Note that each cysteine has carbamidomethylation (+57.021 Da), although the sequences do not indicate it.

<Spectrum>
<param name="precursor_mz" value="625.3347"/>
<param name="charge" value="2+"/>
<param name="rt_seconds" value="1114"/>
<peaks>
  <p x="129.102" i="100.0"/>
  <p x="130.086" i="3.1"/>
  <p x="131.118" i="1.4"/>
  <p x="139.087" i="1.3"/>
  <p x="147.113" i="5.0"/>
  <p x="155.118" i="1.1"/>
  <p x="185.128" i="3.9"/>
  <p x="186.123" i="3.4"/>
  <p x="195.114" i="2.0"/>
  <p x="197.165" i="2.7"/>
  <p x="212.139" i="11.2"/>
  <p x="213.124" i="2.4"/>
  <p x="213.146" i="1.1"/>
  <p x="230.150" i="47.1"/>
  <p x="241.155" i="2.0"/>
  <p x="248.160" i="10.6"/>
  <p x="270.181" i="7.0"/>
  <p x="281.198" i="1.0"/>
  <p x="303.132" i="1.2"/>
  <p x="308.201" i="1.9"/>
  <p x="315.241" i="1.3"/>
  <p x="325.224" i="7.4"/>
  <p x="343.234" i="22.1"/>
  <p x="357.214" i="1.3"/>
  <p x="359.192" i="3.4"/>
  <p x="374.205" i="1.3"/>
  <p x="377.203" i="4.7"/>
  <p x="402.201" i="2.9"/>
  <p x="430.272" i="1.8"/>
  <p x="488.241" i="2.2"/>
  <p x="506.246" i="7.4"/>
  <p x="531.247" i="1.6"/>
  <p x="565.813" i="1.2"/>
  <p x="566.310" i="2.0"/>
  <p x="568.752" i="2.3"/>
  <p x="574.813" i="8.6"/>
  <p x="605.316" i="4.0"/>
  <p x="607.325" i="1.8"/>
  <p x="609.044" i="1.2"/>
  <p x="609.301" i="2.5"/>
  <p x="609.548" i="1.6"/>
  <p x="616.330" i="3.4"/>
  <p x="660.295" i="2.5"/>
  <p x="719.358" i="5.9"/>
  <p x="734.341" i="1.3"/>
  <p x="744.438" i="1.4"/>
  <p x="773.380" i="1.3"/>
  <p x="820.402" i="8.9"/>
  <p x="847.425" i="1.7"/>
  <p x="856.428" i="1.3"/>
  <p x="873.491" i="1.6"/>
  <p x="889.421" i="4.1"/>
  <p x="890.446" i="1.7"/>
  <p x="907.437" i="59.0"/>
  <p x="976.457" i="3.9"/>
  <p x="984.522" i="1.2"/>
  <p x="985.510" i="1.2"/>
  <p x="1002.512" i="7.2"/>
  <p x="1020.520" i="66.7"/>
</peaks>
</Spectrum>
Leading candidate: TKISTNVEETK
Estimated probability: 0.99
Theoretical neutral mass: 1248.6561 Da
Error: -1.0 ppm
Matched intensity: 85%
Measured neutral mass: 1248.655 Da
Order not shown by the fragments: none
Fragment annotation: 129.102 [y1-H2O], 130.086 [y1-NH3], 147.113 [y1], 212.139 [b2-H2O], 213.124 [b2-NH3], 230.150 [b2], 248.160 [y2], 303.132 [int(STN)], 315.241 [a3], 325.224 [b3-H2O], 343.234 [b3], 359.192 [y3-H2O], 377.203 [y3], 402.201 [int(STNV)], 506.246 [y4], 574.813 [y10++], 605.316 [y5], 616.330 [parent-H2O++], 719.358 [y6], 820.402 [y7], 889.421 [y8-H2O], 907.437 [y8], 1002.512 [b9], 1020.520 [y9]

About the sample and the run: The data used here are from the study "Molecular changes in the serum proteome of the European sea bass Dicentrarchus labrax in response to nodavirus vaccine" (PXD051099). Organism: Dicentrarchus labrax. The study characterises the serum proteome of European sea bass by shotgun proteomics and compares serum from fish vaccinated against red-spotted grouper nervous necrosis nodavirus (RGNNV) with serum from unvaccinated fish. Recorded for this sample: material: blood serum. Digestion: trypsin. Mass spectrometer: Orbitrap Exploris 480.